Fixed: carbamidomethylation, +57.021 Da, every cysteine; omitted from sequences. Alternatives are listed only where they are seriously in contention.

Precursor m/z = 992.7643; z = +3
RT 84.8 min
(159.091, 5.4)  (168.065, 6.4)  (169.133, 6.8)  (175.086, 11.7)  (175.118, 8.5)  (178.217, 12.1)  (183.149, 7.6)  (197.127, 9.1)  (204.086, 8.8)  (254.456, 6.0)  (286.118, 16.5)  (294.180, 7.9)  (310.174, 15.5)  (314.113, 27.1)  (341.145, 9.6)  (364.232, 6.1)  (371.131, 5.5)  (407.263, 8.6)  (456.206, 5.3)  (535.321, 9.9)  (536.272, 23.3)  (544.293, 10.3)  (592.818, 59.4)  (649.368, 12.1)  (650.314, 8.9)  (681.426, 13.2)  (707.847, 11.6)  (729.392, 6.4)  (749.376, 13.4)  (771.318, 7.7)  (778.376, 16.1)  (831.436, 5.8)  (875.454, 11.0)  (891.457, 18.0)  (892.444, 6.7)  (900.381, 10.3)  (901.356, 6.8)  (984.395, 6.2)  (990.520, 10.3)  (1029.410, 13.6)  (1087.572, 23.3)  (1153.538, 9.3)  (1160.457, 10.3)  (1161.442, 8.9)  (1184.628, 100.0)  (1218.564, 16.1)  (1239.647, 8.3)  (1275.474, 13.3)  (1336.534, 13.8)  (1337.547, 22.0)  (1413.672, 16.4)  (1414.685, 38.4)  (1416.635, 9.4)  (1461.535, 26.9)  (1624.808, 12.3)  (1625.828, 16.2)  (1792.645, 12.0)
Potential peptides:
  KPEDWDEEMDGEW[+15.9949]EPPVIQNPEYK - likely, 80%
  KPEDWDEEM[+15.9949]DGEWEPPVIQNPEYK - unlikely, 20%
Source protein: Calreticulin (CALR, P27797)
Measured neutral mass: 2975.271 Da
Matched peaks for the first candidate: 310.174 -> y2 +YK, 536.272 -> y4 +PE, 650.314 -> y5 +N, 778.376 -> y6 +Q, 891.457 -> y7 +I, 990.520 -> y8 +V, 1087.572 -> y9 +P, 544.293 -> y9^2, 1184.628 -> y10 +P, 592.818 -> y10^2, 771.318 -> b6, 900.381 -> b7 +E, 1029.410 -> b8 +E, 1160.457 -> b9 +M, 1275.474 -> b10 +D, 1461.535 -> b12 +GE, 1792.645 -> b14 +W[+15.9949]E, 749.376 -> y12-H2O^2, 169.133 -> internal-PV-CO, 197.127 -> internal-PV, 294.180 -> internal-PPV, 341.145 -> internal-NPE, 407.263 -> internal-PPVI, 535.321 -> internal-PPVIQ, 649.368 -> internal-PPVIQN, 159.091 -> Imm-W

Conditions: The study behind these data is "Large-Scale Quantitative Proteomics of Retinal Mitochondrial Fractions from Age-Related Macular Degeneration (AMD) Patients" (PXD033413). Material from Homo sapiens was analysed. Sample details: material: retinal pigment epithelium, organelle-enriched fraction; clinical group: no AMD (Minnesota Grading System stage 1). Cleaved with trypsin. Recorded on Orbitrap Fusion Lumos.